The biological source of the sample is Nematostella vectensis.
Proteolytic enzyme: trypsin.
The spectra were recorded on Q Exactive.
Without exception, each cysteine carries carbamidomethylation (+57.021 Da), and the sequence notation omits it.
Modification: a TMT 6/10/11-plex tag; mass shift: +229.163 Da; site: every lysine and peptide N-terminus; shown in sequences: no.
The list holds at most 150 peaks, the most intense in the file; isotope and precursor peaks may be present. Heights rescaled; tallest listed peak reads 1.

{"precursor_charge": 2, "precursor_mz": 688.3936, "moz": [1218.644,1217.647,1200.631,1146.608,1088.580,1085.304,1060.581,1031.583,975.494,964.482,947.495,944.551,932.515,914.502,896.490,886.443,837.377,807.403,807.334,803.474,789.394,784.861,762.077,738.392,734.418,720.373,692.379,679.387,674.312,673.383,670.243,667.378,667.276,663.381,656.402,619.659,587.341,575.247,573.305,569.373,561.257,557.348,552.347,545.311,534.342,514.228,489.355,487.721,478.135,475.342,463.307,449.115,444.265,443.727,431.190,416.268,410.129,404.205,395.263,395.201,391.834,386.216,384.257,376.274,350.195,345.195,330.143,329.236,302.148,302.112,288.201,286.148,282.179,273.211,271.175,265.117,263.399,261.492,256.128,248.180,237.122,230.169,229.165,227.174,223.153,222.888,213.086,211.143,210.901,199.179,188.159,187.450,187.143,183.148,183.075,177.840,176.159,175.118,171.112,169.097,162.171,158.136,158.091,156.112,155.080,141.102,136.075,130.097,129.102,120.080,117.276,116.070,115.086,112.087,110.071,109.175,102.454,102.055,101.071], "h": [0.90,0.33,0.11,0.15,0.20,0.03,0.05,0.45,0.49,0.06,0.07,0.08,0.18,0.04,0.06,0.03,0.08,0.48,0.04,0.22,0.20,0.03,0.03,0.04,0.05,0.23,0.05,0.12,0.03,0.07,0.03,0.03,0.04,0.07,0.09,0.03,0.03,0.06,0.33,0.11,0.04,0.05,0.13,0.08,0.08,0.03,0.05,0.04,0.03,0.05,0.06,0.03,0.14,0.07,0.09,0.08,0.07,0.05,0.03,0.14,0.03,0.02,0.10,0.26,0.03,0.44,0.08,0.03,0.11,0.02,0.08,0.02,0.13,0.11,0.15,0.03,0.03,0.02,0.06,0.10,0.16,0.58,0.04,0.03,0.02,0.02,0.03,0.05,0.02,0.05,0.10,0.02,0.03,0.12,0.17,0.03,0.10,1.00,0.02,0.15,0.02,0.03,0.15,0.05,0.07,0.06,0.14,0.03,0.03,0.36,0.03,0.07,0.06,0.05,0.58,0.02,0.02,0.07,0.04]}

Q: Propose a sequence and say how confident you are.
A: DVEFSPALLR (confidence 99%)

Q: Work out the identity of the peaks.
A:
m/z 175.118: y1
m/z 230.169: cleaved tag
m/z 975.494: b7
m/z 807.403: b5
m/z 1031.583: y9
m/z 345.195: b1
m/z 120.080: imm F
m/z 573.305: b3
m/z 720.373: b4
m/z 803.474: y7
m/z 789.394: b5-H2O
m/z 1088.580: b8
m/z 932.515: y8
m/z 158.091: y1-NH3
m/z 271.175: y2-NH3
m/z 169.097: int. PA
m/z 444.265: b2
m/z 282.179: int. PAL
m/z 552.347: y5-NH3
m/z 679.387: prec-H2O^2+
m/z 569.373: y5
m/z 384.257: y3-NH3
m/z 656.402: y6
m/z 288.201: y2
m/z 545.311: a3
m/z 416.268: a2
m/z 947.495: a7
m/z 102.055: imm E
m/z 141.102: int. PA-CO
m/z 256.128: int. SPA
m/z 692.379: a4
m/z 1060.581: a8
m/z 199.179: int. LL-CO
m/z 112.087: imm R-NH3
m/z 914.502: y8-H2O
m/z 227.174: int. LL
m/z 886.443: b6-H2O
m/z 395.263: int. PALL